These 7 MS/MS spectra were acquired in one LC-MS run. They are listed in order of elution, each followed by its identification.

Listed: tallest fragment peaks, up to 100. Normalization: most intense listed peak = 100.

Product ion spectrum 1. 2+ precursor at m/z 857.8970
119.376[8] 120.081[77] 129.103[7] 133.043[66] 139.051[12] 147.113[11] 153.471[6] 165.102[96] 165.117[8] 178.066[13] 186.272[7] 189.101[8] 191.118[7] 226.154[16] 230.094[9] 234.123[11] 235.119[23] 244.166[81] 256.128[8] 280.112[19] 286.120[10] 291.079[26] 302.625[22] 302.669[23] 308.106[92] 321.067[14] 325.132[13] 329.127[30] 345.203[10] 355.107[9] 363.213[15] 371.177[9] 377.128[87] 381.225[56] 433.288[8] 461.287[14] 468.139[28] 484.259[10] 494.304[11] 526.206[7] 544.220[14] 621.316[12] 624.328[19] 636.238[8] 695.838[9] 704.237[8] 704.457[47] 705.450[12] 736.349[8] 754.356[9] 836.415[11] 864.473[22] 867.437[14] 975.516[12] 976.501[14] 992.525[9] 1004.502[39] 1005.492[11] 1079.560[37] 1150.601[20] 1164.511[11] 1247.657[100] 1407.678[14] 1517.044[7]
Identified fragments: 147.113 = y1+ +K, 244.166 = y2+ +P, 381.225 = y3+ +H, 494.304 = y4+ +I, 704.457 = y6+ +PI, 864.473 = y7+ +C(+57.02), 992.525 = y8+ +Q, 1079.560 = y9+ +S, 1150.601 = y10+ +A, 1247.657 = y11+ +P, 624.328 = y11++, 1407.678 = y12+ +C(+57.02), 308.106 = b2+ +FC(+57.02), 468.139 = b3+ +C(+57.02), 636.238 = b5+ +PA, 129.103 = y1-H2O+, 226.154 = y2-H2O+, 363.213 = y3-H2O+, 975.516 = y8-NH3+, 695.838 = y12-NH3++, 280.112 = a2+, 235.119 = internal HP, 256.128 = internal PAS, 321.067 = internal C(+57.02)C(+57.02), 329.127 = internal C(+57.02)PA, 371.177 = internal C(+57.02)PI, 461.287 = internal PIIH, 484.259 = internal C(+57.02)PII, 544.220 = internal PASQC(+57.02), 120.081 = immonium F, 133.043 = immonium C(cam)
Potential peptides:
- FC(+57.02)C(+57.02)PASQC(+57.02)PIIHPK: confident, 99%
Formula: C74H115N21O20S3 | Calculated mass: 1713.7789 Da | Error: +0.3 ppm | Explained intensity: 62% | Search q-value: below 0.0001

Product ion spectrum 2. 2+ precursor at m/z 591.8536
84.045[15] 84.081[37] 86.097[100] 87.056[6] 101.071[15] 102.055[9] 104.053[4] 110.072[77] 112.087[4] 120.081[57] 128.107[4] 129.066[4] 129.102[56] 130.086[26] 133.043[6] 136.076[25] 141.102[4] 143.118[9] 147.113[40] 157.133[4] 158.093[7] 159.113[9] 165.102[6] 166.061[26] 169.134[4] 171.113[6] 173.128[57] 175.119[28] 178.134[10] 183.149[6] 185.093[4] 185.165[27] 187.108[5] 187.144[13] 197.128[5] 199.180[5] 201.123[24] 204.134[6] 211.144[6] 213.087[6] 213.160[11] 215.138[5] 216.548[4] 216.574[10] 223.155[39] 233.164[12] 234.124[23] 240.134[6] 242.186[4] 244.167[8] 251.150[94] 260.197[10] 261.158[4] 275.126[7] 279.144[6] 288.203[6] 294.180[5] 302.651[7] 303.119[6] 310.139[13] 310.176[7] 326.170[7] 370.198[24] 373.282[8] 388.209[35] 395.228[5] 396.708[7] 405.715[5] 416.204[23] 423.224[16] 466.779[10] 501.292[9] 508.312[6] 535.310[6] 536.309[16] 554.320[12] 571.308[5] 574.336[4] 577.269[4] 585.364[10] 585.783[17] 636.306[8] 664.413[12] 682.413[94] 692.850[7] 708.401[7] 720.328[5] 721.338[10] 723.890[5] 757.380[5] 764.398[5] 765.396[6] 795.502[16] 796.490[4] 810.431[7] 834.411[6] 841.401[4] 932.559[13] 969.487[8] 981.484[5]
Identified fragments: 147.113 = y1+ +K, 260.197 = y2+ +L, 373.282 = y3+ +L, 585.364 = y5+ +PD, 682.413 = y6+ +P, 795.502 = y7+ +L, 932.559 = y8+ +H, 466.779 = y8++, 535.310 = y9++ +H, 251.150 = b2+ +LH, 388.209 = b3+ +H, 501.292 = b4+ +L, 810.431 = b7+ +PPD, 405.715 = b7++, 129.102 = y1-H2O+, 130.086 = y1-NH3+, 242.186 = y2-H2O+, 370.198 = b3-H2O+, 396.708 = b7-H2O++, 223.155 = a2+, 183.149 = internal LP-CO, 185.093 = internal PD-CO, 211.144 = internal LP, 213.087 = internal PD, 275.126 = internal HH, 310.139 = internal PPD, 326.170 = internal PDL, 423.224 = internal LPPD, 536.309 = internal PPDLL, 84.081 = immonium K-NH3, 86.097 = immonium L/I, 110.072 = immonium H
Potential peptides:
- LHHLPPDLLK: confident, 99%
Formula: C56H91N15O13 | Calculated mass: 1181.6921 Da | Error: +0.5 ppm | Explained intensity: 53% | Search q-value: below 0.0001

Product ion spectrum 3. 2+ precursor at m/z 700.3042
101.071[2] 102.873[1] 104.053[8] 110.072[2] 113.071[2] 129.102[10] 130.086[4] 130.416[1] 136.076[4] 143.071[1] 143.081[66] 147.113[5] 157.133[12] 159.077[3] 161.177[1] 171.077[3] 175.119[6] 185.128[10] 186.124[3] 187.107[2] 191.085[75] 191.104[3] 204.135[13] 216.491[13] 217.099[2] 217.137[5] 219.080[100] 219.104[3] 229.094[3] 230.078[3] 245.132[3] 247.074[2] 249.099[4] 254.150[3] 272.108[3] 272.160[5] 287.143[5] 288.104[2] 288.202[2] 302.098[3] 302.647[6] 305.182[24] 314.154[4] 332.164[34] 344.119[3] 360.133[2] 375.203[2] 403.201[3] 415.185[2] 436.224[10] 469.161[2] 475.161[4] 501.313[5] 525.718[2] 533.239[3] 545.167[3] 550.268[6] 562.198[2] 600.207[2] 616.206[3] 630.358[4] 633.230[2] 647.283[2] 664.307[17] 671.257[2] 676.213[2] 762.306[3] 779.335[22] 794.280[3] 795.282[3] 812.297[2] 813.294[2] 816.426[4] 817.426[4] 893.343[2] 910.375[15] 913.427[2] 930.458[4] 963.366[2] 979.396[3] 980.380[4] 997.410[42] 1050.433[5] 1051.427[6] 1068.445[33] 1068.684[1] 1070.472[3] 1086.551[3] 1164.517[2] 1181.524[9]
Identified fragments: 147.113 = y1+ +K, 204.135 = y2+ +G, 305.182 = y3+ +T, 436.224 = y4+ +M, 550.268 = y5+ +N, 664.307 = y6+ +N, 779.335 = y7+ +D, 910.375 = y8+ +M, 997.410 = y9+ +S, 1068.445 = y10+ +A, 1181.524 = y11+ +L, 219.080 = b2+ +SM, 332.164 = b3+ +L, 403.201 = b4+ +A, 129.102 = y1-H2O+, 130.086 = y1-NH3+, 186.124 = y2-H2O+, 187.107 = y2-NH3+, 533.239 = y5-NH3+, 647.283 = y6-NH3+, 762.306 = y7-NH3+, 893.343 = y8-NH3+, 979.396 = y9-H2O+, 980.380 = y9-NH3+, 1050.433 = y10-H2O+, 1051.427 = y10-NH3+, 525.718 = y10-H2O++, 314.154 = b3-H2O+, 191.085 = a2+, 375.203 = a4+, 157.133 = internal LA-CO, 159.077 = internal AS, 185.128 = internal LA, 217.137 = internal ML-CO, 229.094 = internal NN, 230.078 = internal DN, 245.132 = internal ML, 247.074 = internal MD, 254.150 = internal LAS-H2O, 272.160 = internal LAS, 344.119 = internal DNN, 360.133 = internal NNM, 475.161 = internal MDNN, 104.053 = immonium M
Potential peptides:
- SMLASMDNNMTGK: confident, 99%
Formula: C54H94N16O21S3 | Calculated mass: 1398.5942 Da | Error: -0.2 ppm | Explained intensity: 73% | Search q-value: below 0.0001

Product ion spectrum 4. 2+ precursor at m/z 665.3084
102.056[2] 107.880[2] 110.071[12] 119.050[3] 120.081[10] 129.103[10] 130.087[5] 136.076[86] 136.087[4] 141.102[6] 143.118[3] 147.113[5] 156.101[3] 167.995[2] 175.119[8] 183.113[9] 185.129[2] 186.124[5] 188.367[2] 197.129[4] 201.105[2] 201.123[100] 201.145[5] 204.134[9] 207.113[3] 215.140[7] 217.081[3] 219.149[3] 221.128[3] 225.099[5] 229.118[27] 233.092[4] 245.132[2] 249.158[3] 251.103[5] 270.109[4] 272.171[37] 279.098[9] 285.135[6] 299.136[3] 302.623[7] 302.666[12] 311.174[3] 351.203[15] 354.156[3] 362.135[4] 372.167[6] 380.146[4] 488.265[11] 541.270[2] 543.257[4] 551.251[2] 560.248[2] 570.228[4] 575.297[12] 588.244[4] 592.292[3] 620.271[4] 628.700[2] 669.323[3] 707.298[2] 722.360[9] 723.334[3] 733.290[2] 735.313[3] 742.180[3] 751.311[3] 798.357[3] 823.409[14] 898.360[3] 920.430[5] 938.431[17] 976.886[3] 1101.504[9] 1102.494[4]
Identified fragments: 147.113 = y1+ +K, 204.134 = y2+ +G, 351.203 = y3+ +F, 488.265 = y4+ +H, 575.297 = y5+ +S, 722.360 = y6+ +F, 823.409 = y7+ +T, 938.431 = y8+ +D, 1101.504 = y9+ +Y, 551.251 = y9++, 229.118 = b2+ +DL, 129.103 = y1-H2O+, 130.087 = y1-NH3+, 186.124 = y2-H2O+, 920.430 = y8-H2O+, 201.123 = a2+, 217.081 = internal DT, 225.099 = internal SH, 251.103 = internal YD-CO, 279.098 = internal YD, 285.135 = internal HF, 354.156 = internal FSH-H2O, 362.135 = internal YDT-H2O, 372.167 = internal FSH, 380.146 = internal YDT, 110.071 = immonium H, 120.081 = immonium F, 136.076 = immonium Y
Potential peptides:
- DLYDTFSHFGK: confident, 99%
Formula: C62H84N14O19 | Calculated mass: 1328.6037 Da | Error: -1.1 ppm | Explained intensity: 67% | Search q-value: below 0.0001

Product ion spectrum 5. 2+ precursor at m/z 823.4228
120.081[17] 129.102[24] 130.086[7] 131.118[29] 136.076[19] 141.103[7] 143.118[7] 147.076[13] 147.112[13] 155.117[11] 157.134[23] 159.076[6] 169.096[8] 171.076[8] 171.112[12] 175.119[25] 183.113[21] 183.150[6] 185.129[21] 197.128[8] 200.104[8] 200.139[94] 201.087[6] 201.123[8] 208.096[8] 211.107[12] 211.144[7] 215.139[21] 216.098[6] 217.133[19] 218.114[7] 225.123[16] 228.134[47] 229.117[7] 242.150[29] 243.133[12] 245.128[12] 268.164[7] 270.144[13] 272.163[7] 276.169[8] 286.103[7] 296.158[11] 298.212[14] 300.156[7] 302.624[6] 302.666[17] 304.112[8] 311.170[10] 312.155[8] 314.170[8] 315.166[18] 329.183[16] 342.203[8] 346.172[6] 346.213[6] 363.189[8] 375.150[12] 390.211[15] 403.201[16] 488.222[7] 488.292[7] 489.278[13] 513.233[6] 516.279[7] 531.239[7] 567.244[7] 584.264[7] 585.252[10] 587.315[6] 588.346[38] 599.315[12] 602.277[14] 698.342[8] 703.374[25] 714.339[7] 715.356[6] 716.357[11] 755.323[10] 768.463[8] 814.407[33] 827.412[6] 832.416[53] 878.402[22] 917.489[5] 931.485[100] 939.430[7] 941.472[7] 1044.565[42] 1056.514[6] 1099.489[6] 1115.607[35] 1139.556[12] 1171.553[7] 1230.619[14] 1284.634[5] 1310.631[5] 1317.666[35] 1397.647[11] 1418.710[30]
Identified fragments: 175.119 = y1+ +R, 276.169 = y2+ +T, 390.211 = y3+ +N, 489.278 = y4+ +V, 588.346 = y5+ +V, 703.374 = y6+ +D, 832.416 = y7+ +E, 931.485 = y8+ +V, 1044.565 = y9+ +I, 1115.607 = y10+ +A, 1317.666 = y12+ +SD, 1418.710 = y13+ +T, 228.134 = b2+ +NL, 329.183 = b3+ +T, 531.239 = b5+ +SD, 602.277 = b6+ +A, 715.356 = b7+ +I, 211.107 = b2-NH3+, 311.170 = b3-H2O+, 312.155 = b3-NH3+, 513.233 = b5-H2O+, 584.264 = b6-H2O+, 585.252 = b6-NH3+, 698.342 = b7-NH3+, 1139.556 = b11-H2O+, 200.139 = a2+, 157.134 = internal AI-CO, 185.129 = internal AI, 197.128 = internal LT-H2O, 201.123 = internal VE-CO, 215.139 = internal LT, 216.098 = internal NT, 229.117 = internal VE, 286.103 = internal TSD-H2O, 300.156 = internal DAI, 304.112 = internal TSD, 314.170 = internal DVV, 315.166 = internal VNT, 342.203 = internal IVE, 375.150 = internal TSDA
Potential peptides:
- NLTSDAIVEDVVNTR: confident, 99%
Formula: C68H116N20O27 | Calculated mass: 1644.8319 Da | Error: -0.5 ppm | Explained intensity: 56% | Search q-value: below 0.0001

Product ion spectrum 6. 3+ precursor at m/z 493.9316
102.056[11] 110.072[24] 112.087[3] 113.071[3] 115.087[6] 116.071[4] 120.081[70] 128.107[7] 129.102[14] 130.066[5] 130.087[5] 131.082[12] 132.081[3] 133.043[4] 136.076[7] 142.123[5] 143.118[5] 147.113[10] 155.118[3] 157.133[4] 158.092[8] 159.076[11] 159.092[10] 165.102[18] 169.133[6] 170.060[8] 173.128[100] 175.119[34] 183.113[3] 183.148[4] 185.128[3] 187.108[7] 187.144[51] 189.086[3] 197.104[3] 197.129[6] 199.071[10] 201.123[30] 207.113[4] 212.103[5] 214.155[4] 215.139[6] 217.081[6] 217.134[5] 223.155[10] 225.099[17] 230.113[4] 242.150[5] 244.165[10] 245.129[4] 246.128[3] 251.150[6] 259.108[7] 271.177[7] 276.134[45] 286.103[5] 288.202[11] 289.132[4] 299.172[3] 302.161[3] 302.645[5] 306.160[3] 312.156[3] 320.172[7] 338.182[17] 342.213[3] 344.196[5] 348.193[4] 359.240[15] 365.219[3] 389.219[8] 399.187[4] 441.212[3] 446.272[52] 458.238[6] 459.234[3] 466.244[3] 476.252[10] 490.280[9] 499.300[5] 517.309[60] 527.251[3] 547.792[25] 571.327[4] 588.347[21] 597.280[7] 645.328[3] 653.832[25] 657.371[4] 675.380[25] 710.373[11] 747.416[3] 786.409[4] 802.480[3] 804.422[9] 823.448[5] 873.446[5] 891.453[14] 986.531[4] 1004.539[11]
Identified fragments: 175.119 = y1+ +R, 288.202 = y2+ +I, 359.240 = y3+ +A, 446.272 = y4+ +S, 517.309 = y5+ +A, 588.347 = y6+ +A, 675.380 = y7+ +S, 804.422 = y8+ +E, 891.453 = y9+ +S, 1004.539 = y10+ +L, 201.123 = b2+ +SI, 348.193 = b3+ +F, 476.252 = b4+ +Q, 158.092 = y1-NH3+, 271.177 = y2-NH3+, 342.213 = y3-NH3+, 499.300 = y5-H2O+, 657.371 = y7-H2O+, 786.409 = y8-H2O+, 873.446 = y9-H2O+, 986.531 = y10-H2O+, 183.113 = b2-H2O+, 458.238 = b4-H2O+, 571.327 = b5-H2O+, 173.128 = a2+, 131.082 = internal SA-CO, 157.133 = internal AI-CO, 159.076 = internal SA, 185.128 = internal AI, 189.086 = internal SE-CO, 199.071 = internal SE-H2O, 212.103 = internal SAA-H2O, 214.155 = internal QL-CO, 217.081 = internal SE, 230.113 = internal SAA, 242.150 = internal QL, 276.134 = internal FQ, 389.219 = internal IFQ, 102.056 = immonium E, 112.087 = immonium R-NH3, 120.081 = immonium F
Potential peptides:
- SIFQLSESAASAIR: confident, 99%
Formula: C64H106N18O22 | Calculated mass: 1478.7729 Da | Error: +0.0 ppm | Explained intensity: 59% | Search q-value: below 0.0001

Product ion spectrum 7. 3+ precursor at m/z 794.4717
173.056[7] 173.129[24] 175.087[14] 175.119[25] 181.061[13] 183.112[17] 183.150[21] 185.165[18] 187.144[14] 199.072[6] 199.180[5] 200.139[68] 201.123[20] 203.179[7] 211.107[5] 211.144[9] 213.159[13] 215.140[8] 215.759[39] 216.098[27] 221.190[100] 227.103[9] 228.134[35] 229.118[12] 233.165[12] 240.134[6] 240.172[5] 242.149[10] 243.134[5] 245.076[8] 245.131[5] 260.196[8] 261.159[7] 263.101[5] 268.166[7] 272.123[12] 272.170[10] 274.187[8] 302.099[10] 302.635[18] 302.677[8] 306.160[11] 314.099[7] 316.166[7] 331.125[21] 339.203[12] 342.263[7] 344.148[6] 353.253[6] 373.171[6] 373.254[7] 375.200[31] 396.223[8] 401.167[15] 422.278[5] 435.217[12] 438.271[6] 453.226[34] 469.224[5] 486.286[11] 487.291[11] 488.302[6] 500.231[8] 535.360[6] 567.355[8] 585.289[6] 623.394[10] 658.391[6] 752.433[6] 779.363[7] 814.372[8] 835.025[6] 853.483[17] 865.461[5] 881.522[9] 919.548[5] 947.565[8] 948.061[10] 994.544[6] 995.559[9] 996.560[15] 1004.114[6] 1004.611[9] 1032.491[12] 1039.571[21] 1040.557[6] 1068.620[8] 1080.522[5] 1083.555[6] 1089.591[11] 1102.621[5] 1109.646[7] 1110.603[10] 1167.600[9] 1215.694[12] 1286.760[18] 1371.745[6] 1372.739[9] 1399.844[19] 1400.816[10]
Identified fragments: 422.278 = y3+ +FKK, 535.360 = y4+ +I, 1215.694 = y9+, 1286.760 = y10+ +A, 1399.844 = y11+ +L, 947.565 = y16++, 1004.114 = y17++ +L, 228.134 = b2+ +NL, 375.200 = b3+ +F, 1068.620 = y18-H2O++, 211.107 = b2-NH3+, 1109.646 = b19-NH3++, 200.139 = a2+, 948.061 = y16++ M+1, 1004.611 = y17++ M+1
Potential peptides:
- NLFLGPIQVLAFELYKIFKK: probable, 90%
Formula: C119H185N25O26 | Calculated mass: 2380.3923 Da | Error: +0.4 ppm | Explained intensity: 20% | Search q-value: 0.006

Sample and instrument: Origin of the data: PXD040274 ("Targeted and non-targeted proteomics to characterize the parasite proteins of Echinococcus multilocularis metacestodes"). Source species: Echinococcus multilocularis. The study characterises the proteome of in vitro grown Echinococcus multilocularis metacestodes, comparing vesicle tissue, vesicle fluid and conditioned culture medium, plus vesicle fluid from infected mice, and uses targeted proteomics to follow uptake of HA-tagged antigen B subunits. Sample conditions: material: metacestode vesicle tissue; method: nanoLC C18, Q Exactive, data-dependent label-free. Proteins were subjected to digestion with trypsin. Fragmentation: HCD.